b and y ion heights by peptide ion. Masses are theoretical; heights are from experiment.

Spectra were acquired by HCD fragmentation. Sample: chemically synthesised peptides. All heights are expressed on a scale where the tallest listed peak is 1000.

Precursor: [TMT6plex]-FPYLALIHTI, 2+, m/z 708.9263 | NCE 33
```
233.150 = 110 [y2]
370.208 = 680 [y3]
377.239 = 420 [b1]
474.291 = 10 [b2]
483.293 = 60 [y4]
592.855 = 440 [b8++]
596.377 = 30 [y5]
637.355 = 110 [b3]
643.379 = 420 [b9++]
667.414 = 20 [y6]
750.439 = 230 [b4]
821.476 = 700 [b5]
934.560 = 1000 [b6]
1040.614 = 40 [y9]
1047.644 = 850 [b7]
1184.703 = 10 [b8]
```

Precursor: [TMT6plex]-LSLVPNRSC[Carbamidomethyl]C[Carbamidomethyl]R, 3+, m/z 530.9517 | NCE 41
```
175.119 = 360 [y1]
335.150 = 60 [y2]
343.254 = 210 [b1]
369.660 = 30 [y5++]
430.286 = 830 [b2]
475.208 = 130 [y7++]
495.180 = 60 [y3]
505.321 = 60 [b7++]
524.742 = 50 [y8++]
543.370 = 1000 [b3]
548.837 = 10 [b8++]
581.284 = 40 [y9++]
582.212 = 240 [y4]
624.800 = 230 [y10++]
628.853 = 20 [b9++]
642.439 = 310 [b4]
853.534 = 10 [b6]
949.409 = 70 [y7]
1048.478 = 10 [y8]
```

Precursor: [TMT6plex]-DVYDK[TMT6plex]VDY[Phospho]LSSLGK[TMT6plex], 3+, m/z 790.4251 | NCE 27
```
345.197 = 90 [b1]
376.276 = 230 [y1]
433.297 = 400 [y2]
540.310 = 120 [b5++]
546.381 = 120 [y3]
589.845 = 250 [b6++]
607.329 = 50 [b3]
633.413 = 110 [y4]
647.358 = 1000 [b7++]
720.445 = 220 [y5]
722.356 = 410 [b4]
768.873 = 220 [b8++]
824.460 = 660 [y10++]
825.415 = 480 [b9++]
833.529 = 80 [y6]
868.931 = 110 [b10++]
881.973 = 80 [y11++]
912.447 = 130 [b11++]
968.989 = 260 [b12++]
1013.039 = 110 [y13++]
1076.559 = 310 [y7]
1191.586 = 70 [y8]
```

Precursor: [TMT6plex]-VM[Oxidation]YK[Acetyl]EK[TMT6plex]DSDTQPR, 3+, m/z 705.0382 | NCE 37
```
175.119 = 130 [y1]
272.172 = 280 [y2]
329.239 = 360 [b1]
400.230 = 60 [y3]
476.274 = 30 [b2]
501.278 = 1000 [y4]
588.315 = 110 [y8++]
616.305 = 30 [y5]
639.337 = 10 [b3]
648.375 = 20 [b6++]
652.836 = 40 [y9++]
703.337 = 290 [y6]
705.889 = 60 [b7++]
737.889 = 40 [y10++]
749.405 = 10 [b8++]
806.918 = 80 [b9++]
809.443 = 10 [b4]
819.420 = 60 [y11++]
857.442 = 10 [b10++]
892.938 = 10 [y12++]
921.471 = 20 [b11++]
938.485 = 50 [b5]
969.998 = 10 [b12++]
```

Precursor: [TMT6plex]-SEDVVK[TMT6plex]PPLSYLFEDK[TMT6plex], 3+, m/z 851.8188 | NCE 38
```
317.202 = 100 [b1]
376.276 = 840 [y1]
446.245 = 120 [b2]
491.303 = 200 [y2]
558.837 = 1000 [b6++]
561.272 = 760 [b3]
607.363 = 180 [b7++]
620.345 = 190 [y3]
660.340 = 320 [b4]
670.869 = 30 [y9++]
712.432 = 260 [b9++]
719.395 = 240 [y10++]
755.948 = 180 [b10++]
759.409 = 310 [b5]
767.414 = 320 [y4]
837.479 = 200 [b11++]
880.498 = 200 [y5]
894.021 = 100 [b12++]
898.024 = 100 [y11++]
967.556 = 70 [b13++]
997.092 = 70 [y13++]
1032.077 = 40 [b14++]
1043.561 = 110 [y6]
1089.590 = 90 [b15++]
1116.667 = 180 [b6]
1130.593 = 150 [y7]
1243.677 = 40 [y8]
1340.730 = 90 [y9]
1437.783 = 270 [y10]
```

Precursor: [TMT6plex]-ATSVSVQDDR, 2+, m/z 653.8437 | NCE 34
```
175.119 = 570 [y1]
290.146 = 1000 [y2]
301.207 = 150 [b1]
402.255 = 110 [b2]
405.173 = 20 [y3]
489.287 = 120 [b3]
533.231 = 20 [y4]
588.355 = 190 [b4]
675.387 = 250 [b5]
719.332 = 60 [y6]
774.456 = 150 [b6]
818.400 = 30 [y7]
902.514 = 110 [b7]
905.432 = 90 [y8]
1006.480 = 200 [y9]
1017.541 = 620 [b8]
1132.568 = 270 [b9]
```

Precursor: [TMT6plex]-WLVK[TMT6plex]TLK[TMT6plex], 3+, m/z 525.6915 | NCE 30
```
376.276 = 280 [y1]
416.250 = 370 [b1]
474.336 = 350 [y4++]
489.360 = 110 [y2]
493.334 = 310 [b4++]
523.871 = 450 [y5++]
529.334 = 200 [b2]
543.857 = 190 [b5++]
580.413 = 1000 [y6++]
590.407 = 250 [y3]
600.399 = 250 [b6++]
628.402 = 130 [b3]
947.665 = 30 [y4]
```